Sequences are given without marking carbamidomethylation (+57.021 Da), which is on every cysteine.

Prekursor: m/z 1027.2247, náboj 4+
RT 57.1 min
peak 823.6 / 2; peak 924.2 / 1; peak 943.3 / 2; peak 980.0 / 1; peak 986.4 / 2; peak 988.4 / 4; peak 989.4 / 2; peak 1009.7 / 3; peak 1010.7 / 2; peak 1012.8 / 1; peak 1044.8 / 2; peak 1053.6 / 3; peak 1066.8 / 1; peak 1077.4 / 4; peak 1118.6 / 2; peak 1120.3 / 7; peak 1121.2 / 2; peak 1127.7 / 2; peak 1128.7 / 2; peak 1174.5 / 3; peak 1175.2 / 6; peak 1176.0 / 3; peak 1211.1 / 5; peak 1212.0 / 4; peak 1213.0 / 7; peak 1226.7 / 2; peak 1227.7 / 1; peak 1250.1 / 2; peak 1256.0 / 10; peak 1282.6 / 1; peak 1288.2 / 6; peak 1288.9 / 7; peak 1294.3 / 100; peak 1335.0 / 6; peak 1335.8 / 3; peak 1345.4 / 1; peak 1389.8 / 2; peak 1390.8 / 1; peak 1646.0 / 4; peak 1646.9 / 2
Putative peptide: NIDENYEAAMEHNPENFIQVNMLYVDMEVNGVHVK
Match probability: 0.90
PTMs: none; Chemical formula: C178H269N47O59S3; Mass error: +1.0 ppm; Matched intensity: 9%; Taxon: Chlamydomonas reinhardtii; Precursor neutral mass: 4104.870 Da
Assigned peaks:
  1127.7 y10
  1128.7 y10 M+1
  1175.2 y20²⁺
  1288.2 y22²⁺
  1389.8 y12
  1390.8 y12 M+1

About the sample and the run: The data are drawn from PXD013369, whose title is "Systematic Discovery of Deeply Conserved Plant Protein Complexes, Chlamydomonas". The analysed material came from Chlamydomonas reinhardtii. Experimental condition: run type: fraction series; material: whole cells; fraction: 50. The peptides result from digestion with trypsin. Fragmentation technique: CID. Fragment masses are of low resolution, good to about 0.5 m/z.